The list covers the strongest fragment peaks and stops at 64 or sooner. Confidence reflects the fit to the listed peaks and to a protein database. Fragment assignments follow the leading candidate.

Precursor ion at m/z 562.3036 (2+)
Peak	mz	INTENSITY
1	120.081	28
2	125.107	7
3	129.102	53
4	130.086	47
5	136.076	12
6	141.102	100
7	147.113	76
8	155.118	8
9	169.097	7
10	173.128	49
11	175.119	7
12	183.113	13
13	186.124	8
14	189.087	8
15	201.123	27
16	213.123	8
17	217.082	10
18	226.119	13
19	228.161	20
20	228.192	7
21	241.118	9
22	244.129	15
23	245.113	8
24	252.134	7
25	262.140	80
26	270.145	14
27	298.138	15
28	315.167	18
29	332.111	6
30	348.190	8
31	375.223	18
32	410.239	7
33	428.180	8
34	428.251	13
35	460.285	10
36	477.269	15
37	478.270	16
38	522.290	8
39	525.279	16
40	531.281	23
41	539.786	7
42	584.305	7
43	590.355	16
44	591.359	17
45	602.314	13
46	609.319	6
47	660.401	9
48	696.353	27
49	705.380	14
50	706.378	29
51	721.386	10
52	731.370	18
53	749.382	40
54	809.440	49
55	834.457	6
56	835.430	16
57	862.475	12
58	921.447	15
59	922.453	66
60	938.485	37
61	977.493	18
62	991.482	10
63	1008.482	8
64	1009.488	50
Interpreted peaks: 262.140: y2; 147.113: y1; 129.102: y1-H2O; 173.128: int. LS-CO; 809.440: y7; 130.086: y1-NH3; 749.382: b6; 938.485: y8; 120.081: F immonium; 201.123: int. LS; 696.353: y6; 977.493: b8; 315.167: b2; 731.370: b6-H2O; 375.223: y3; 298.138: b2-NH3; 244.129: y2-H2O; 921.447: y8-NH3; 428.251: b3; 602.314: b5; 183.113: int. LS-H2O; 862.475: b7; 721.386: a6; 348.190: int. SFI; 245.113: y2-NH3; 522.290: y4; 410.239: b3-H2O; 584.305: b5-H2O; 609.319: y5
Assignment: K(cam)ELSSFIDK (favoured); alternatively (cam)-KELSSFIDK (outside chance)
The doubt is over which residue is modified.

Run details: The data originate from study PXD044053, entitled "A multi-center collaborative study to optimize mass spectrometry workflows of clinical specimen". Sample origin: Homo sapiens. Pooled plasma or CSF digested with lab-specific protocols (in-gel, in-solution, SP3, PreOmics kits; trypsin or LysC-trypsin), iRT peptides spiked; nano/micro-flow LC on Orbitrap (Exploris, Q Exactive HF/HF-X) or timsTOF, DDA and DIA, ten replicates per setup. Peptides were produced with trypsin as the protease. How were the ions fragmented? By HCD.